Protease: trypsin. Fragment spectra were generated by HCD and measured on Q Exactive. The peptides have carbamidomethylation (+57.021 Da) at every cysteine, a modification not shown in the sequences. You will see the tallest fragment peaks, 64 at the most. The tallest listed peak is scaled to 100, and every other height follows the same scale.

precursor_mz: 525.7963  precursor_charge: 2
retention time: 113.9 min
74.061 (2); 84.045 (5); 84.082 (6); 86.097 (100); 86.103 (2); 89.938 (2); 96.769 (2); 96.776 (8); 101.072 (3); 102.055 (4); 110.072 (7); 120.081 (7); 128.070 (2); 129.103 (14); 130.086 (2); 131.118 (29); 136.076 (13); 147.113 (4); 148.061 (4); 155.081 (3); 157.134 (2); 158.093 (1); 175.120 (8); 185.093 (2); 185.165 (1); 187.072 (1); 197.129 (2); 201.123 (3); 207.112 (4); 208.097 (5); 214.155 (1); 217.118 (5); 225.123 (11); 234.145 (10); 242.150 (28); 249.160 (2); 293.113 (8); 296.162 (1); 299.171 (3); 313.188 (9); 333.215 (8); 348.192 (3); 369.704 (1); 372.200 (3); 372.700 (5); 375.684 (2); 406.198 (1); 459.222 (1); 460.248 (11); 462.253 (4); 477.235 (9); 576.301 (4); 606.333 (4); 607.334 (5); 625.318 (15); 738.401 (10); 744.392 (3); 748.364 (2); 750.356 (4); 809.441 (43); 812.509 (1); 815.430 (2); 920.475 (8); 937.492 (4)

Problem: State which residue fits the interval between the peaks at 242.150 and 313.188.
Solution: Subtraction gives 71.038, which matches the residue mass of alanine (A) (71.037).

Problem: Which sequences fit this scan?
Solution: LQAIYEVSK, very high

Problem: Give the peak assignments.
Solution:
86.097,immonium L/I
809.441,y7+
242.150,b2+
625.318,y5+
129.103,y1-H2O+
136.076,immonium Y
460.248,y8-H2O++
225.123,b2-NH3+
234.145,y2+
738.401,y6+
313.188,b3+
477.235,AIYE internal
920.475,y8-NH3+
333.215,y3+
293.113,YE internal
84.082,immonium K-NH3
217.118,y2-NH3+
84.045,immonium E-H2O
462.253,y4+
937.492,y8+
147.113,y1+
102.055,immonium E
101.072,immonium Q
348.192,AIY internal
130.086,y1-NH3+
214.155,a2+
369.704,y6++
406.198,IYE internal
296.162,b3-NH3+